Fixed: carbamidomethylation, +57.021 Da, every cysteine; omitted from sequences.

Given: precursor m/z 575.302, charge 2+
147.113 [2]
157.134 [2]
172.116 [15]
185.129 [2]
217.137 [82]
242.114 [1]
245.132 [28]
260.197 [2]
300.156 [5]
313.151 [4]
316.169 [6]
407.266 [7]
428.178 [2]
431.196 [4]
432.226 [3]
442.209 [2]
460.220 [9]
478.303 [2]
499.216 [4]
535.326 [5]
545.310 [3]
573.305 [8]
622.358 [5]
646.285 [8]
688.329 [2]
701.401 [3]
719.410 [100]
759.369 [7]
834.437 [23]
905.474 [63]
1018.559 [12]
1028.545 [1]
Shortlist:
1. MLADPSGAFIK, probability 0.99
Mods: none; Chemical formula: C52H84N12O15S; Intensity explained: 89%; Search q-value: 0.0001; Neutral mass: 1148.589 Da
Peak annotations: y1 at 147.113; y2 at 260.197; y3 at 407.266; y4 at 478.303; y5 at 535.326; y6 at 622.358; y7 at 719.410; y8 at 834.437; y9 at 905.474; y10 at 1018.559; b2 at 245.132; b3 at 316.169; b4 at 431.196; y7-H2O at 701.401; a2 at 217.137; internal LA-CO at 157.134; internal LA at 185.129; internal PSG at 242.114; internal LAD at 300.156; internal PSGA at 313.151; internal PSGAF at 460.220; internal PSGAFI at 573.305

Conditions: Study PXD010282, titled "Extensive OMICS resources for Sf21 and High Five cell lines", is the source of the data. The study covers Spodoptera frugiperda and Trichoplusia ni. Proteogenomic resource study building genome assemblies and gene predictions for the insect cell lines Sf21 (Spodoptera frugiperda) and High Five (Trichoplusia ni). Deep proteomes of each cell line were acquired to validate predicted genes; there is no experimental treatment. Experimental condition: strain: High Five; material: cells; extract: tryptic peptides, high pH reversed-phase prefractionated; method: MaxQuant Andromeda peak list, HCD FTMS. Digested with trypsin. These are deconvoluted peaks, so an ion of higher charge, the precursor included, can appear at its 1+ m/z.